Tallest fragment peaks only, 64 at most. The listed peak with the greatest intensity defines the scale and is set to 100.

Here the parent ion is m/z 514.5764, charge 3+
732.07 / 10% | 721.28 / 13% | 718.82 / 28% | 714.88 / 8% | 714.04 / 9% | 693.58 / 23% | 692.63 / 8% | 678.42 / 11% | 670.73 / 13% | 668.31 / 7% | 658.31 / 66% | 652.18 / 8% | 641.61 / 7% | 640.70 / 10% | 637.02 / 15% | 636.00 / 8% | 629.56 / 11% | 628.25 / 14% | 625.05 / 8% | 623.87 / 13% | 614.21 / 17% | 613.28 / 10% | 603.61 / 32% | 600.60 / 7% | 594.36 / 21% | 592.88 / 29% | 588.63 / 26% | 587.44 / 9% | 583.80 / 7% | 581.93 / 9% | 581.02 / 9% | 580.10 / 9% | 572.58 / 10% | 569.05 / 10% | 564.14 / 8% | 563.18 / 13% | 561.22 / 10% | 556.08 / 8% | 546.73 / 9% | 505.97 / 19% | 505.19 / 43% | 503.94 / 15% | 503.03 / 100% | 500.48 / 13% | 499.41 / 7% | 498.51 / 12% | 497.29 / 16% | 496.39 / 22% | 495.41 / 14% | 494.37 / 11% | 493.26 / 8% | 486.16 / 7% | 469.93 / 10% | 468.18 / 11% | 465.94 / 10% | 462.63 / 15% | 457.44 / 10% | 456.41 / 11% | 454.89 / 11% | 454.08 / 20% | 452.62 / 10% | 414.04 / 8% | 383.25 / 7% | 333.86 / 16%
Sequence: KAFMDQYFKNYS
Estimated confidence: very likely
PTMs: none | Theoretical neutral mass: 1540.7021 Da | Precursor error: +3.4 ppm | Intensity explained: 12% | Backbone bonds with an ion: 4 of 11 | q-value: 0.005 | From protein: Putative p76 membrane protein (MHJ_0494, Q4A9J1) | Species: Mesomycoplasma hyopneumoniae
Annotated peaks: y3 383.25; y5 658.31; b6 721.28; b11^2 718.82

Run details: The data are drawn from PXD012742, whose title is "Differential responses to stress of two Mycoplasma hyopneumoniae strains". The study's record names Mesomycoplasma hyopneumoniae J and Mesomycoplasma hyopneumoniae 7448. Recorded for this sample: strain: 7448; treatment: control (no stress). Enzyme: trypsin. MS/MS on LTQ Orbitrap Elite, fragmentation by CID. Expect fragment mass errors of up to 0.5 m/z.